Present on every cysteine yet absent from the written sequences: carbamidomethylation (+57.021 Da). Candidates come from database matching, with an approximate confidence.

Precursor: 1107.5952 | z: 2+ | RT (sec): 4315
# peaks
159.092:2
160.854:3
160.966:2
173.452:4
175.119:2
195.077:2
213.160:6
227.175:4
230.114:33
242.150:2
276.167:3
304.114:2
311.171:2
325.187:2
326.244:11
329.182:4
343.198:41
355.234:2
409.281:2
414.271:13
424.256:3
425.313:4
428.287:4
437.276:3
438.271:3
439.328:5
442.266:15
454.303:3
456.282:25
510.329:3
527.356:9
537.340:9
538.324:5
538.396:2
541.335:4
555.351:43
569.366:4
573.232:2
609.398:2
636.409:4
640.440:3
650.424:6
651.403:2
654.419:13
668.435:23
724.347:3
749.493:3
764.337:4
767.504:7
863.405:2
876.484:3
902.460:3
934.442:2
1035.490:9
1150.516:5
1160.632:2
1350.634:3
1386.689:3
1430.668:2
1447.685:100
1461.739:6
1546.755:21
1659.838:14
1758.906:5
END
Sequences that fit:
* TQIIVIVPSLDTAVCAQETR	99%
Mods: only the fixed ones
Formula: C95H164N26O32S
Mass error: +1.5 ppm
Share of listed intensity explained: 80%
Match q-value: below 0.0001
Source protein: Thiol peroxidase (tpx, A0AA86E3E9)
Precursor neutral mass: 2213.176 Da
Residues the ladder does not order: T1-Q2, S9-L10, C15-E18
Fragment annotation: y1 175.119; IV internal 213.160; II internal 227.175; b2 230.114; QI internal 242.150; y2 276.167; b3-H2O 325.187; IIV internal 326.244; b3 343.198; QII internal 355.234; VIVP internal 409.281; IVIV internal 425.313; a4 428.287; b4-H2O 438.271; IIVI internal 439.328; QIIV internal 454.303; b4 456.282; a5 527.356; b5-H2O 537.340; b5-NH3 538.324; b5 555.351; a6 640.440; b6-H2O 650.424; b6-NH3 651.403; b6 668.435; y13²⁺ 724.347; b7-H2O 749.493; y6 764.337; b7 767.504; y7 863.405; y8 934.442; y9 1035.490; y10 1150.516; y12 1350.634; y13-NH3 1430.668; y13 1447.685; y14 1546.755; y15 1659.838; y16 1758.906

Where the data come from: The study's record names Sulfurospirillum multivorans and Sulfurospirillum cavolei NBRC 109482. Sample details: material: cells; extract: crude extract, short SDS gel cleanup. Peptides were produced with trypsin as the protease. Setup: Orbitrap Fusion, HCD.